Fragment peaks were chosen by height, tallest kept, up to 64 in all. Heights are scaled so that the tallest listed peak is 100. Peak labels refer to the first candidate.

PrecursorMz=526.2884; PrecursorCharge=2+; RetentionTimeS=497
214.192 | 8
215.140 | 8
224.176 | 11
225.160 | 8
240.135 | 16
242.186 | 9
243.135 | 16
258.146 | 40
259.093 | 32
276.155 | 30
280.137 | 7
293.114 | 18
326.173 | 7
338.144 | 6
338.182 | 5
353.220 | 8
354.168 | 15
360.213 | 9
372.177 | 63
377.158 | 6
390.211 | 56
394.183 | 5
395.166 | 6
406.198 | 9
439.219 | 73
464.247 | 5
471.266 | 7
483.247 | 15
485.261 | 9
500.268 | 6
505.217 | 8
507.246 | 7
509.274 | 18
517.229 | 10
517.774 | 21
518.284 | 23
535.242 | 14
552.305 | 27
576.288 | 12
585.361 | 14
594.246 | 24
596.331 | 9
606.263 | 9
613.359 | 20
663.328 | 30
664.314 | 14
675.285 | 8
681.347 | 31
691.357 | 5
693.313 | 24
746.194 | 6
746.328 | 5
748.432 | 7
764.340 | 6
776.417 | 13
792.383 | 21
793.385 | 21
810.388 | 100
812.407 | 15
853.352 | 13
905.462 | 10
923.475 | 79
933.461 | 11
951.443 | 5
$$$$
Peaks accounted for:
y2 +EK: 276.155
y3 +Y: 439.219
y4 +I: 552.305
y5 +E: 681.347
y6 +E: 810.388
y7 +I: 923.475
b2 +KI: 242.186
b4 +EE: 500.268
b5 +I: 613.359
b6 +Y: 776.417
b7 +E: 905.462
y2-H2O: 258.146
y5-H2O: 663.328
y5-NH3: 664.314
y6-H2O: 792.383
b2-H2O: 224.176
b2-NH3: 225.160
b3-H2O: 353.220
b4-NH3: 483.247
b5-NH3: 596.331
a2: 214.192
a5: 585.361
parent-NH3^2: 517.774
IE-CO internal: 215.140
IE internal: 243.135
EE internal: 259.093
YE internal: 293.114
IEE-H2O internal: 354.168
IEE internal: 372.177
EIY internal: 406.198
IEEI internal: 485.261
EEIY internal: 535.242
y6-H2O M+1: 793.385
Suggested sequence: KIEEIYEK - confident, 99%
Modified residues: none
Molecular formula: C48H78N10O16
Calculated monoisotopic mass: 1050.5597 Da
Precursor error: +2.4 ppm
Matched intensity: 70%
Cleavages seen: 7 of 7
Residues whose order the peaks leave open: none

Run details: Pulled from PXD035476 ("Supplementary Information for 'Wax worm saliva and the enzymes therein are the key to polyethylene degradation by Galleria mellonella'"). The sample comes from Galleria mellonella. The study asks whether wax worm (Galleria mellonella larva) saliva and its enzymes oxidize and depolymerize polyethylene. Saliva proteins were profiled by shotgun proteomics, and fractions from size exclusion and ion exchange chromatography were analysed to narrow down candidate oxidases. The sample: material: saliva; time: larva; medium: beeswax. Enzyme: trypsin. The instrument in this experiment was Q Exactive HF.